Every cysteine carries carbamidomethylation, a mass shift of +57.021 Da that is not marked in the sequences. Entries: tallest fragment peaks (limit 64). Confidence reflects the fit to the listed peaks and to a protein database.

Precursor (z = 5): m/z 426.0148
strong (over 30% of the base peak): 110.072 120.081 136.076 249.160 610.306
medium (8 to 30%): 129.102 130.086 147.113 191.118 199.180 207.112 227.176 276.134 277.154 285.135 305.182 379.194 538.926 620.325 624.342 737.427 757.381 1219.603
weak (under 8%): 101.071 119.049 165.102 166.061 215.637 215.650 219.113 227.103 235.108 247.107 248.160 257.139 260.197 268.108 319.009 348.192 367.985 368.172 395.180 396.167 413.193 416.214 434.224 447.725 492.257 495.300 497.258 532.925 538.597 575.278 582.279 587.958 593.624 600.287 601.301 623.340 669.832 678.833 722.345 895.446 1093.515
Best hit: LYAFQFHPEVHHSVEGTK
Certainty: 0.99
PTMs: none | Elemental formula: C99H140N26O27 | Precursor mass error: -0.2 ppm | Matched intensity: 76% | Bond coverage: 12 of 17 | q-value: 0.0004 | Observed mass: 2125.038 Da | Residues the ladder does not order: L1-Y2, F4-F6, P8-E9, S13-V14
Assigned peaks: 136.08 = Y immonium; 120.08 = F immonium; 110.07 = H immonium; 610.31 = y11++; 249.16 = a2; 191.12 = internal-AF-CO; 285.14 = internal-FH; 147.11 = y1; 207.11 = internal-YA-CO; 129.10 = y1-H2O; 757.38 = y7; 130.09 = y1-NH3; 305.18 = y3; 379.19 = y7++; 620.33 = y6; 276.13 = internal-FQ; 1219.60 = y11; 277.15 = b2; 593.62 = y15+++; 219.11 = internal-AF; 416.21 = y4-H2O; 434.22 = y4; 101.07 = Q immonium; 235.11 = internal-YA; 669.83 = y12-H2O++; 497.26 = y9++; 601.30 = y11-H2O++; 257.14 = internal-FH-CO; 600.29 = internal-PEVHH; 227.10 = internal-PE; 447.73 = y8++; 678.83 = y12++; 413.19 = internal-QFH; 248.16 = y2; 348.19 = b3

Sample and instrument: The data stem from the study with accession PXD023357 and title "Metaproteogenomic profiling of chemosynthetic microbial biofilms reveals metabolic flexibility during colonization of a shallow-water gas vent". Cleaved with trypsin.